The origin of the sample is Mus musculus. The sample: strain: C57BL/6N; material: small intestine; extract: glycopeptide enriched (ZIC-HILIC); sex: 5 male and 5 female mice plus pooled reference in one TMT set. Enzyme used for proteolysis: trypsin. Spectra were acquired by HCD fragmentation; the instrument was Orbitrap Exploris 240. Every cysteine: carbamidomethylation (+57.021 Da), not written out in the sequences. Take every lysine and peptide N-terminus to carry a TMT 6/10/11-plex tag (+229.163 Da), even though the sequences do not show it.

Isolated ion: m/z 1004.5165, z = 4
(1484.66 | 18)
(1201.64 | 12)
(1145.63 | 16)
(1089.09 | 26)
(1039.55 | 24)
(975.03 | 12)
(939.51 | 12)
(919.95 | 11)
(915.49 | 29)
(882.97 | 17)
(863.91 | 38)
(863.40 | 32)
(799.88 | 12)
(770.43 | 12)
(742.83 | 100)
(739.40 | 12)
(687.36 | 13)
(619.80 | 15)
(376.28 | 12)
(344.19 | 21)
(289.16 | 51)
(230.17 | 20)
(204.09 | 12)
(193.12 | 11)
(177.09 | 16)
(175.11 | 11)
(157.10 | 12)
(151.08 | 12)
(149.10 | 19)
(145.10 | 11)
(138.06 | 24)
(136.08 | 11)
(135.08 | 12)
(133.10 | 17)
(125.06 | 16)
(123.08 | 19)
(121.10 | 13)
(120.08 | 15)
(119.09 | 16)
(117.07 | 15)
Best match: RGEDLFMCMDIQLVEALCGFQKPISTLDNR, fairly confident, 90%
Calculated mass: 4014.0241 Da
Precursor neutral mass: 4014.037 Da
Matched peaks:
120.08  imm(F)
230.17  tag ion
289.16  y2
344.19  b4²⁺
619.80  b8²⁺
687.36  b4
742.83  b10²⁺
863.40  b12²⁺
863.91  b12²⁺+i
882.97  y13²⁺
915.49  y8
919.95  b13²⁺
939.51  y14²⁺
975.03  y15²⁺
1039.55  y16²⁺
1089.09  y17²⁺
1145.63  y18²⁺
1484.66  b10